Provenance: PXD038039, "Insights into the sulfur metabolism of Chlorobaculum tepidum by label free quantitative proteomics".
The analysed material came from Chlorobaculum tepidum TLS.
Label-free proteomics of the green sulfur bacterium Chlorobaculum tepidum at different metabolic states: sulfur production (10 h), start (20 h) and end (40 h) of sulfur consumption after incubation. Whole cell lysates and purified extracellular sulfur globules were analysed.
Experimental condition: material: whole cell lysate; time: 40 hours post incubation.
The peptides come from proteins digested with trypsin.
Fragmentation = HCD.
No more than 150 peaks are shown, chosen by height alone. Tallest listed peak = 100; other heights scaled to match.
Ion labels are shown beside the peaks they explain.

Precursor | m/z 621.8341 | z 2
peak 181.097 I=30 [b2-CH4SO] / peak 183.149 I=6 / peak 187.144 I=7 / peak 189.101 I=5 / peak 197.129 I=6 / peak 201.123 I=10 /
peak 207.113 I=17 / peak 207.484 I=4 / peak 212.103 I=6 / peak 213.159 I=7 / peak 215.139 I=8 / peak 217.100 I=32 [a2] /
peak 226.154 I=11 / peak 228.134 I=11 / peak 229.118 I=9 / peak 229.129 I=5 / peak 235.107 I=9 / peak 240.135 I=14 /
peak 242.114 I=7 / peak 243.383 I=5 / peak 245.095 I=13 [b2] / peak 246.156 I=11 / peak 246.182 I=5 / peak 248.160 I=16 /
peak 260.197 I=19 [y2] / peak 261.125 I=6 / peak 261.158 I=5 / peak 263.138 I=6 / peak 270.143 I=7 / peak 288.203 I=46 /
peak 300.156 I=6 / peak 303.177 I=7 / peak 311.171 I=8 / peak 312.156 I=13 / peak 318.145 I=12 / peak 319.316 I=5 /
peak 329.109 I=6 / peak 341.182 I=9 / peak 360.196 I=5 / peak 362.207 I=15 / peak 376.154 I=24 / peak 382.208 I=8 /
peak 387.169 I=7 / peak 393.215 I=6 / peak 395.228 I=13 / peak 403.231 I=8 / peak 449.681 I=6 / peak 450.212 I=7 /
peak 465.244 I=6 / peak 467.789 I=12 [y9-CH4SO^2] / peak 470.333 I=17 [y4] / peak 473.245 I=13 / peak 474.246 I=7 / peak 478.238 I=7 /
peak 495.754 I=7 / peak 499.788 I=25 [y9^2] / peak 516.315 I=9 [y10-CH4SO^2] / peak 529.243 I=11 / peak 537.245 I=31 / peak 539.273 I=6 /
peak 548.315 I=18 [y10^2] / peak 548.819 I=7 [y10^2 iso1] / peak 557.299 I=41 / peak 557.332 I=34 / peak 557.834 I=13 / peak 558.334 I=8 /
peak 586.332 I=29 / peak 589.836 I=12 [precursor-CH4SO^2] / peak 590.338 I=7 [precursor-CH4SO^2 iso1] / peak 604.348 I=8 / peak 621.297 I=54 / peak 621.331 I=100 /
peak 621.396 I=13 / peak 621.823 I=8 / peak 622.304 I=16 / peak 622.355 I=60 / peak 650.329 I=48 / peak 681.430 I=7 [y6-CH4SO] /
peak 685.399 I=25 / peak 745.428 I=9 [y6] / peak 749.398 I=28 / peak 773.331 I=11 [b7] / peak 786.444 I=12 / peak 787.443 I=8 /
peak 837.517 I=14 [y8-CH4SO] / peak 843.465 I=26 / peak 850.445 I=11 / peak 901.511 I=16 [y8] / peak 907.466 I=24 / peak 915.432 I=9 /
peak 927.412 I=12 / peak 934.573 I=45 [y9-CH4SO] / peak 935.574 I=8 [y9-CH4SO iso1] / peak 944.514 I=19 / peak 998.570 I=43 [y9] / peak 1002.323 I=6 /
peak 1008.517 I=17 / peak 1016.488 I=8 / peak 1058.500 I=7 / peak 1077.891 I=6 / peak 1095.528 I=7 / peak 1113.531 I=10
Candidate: M[Oxidation]PPGVQM[Oxidation]PLIK [0.99]
PTMs: oxidation on M1 and oxidation on M7
Theoretical neutral mass: 1241.6512 Da
Precursor mass error: +2.0 ppm
Species: Chlorobaculum tepidum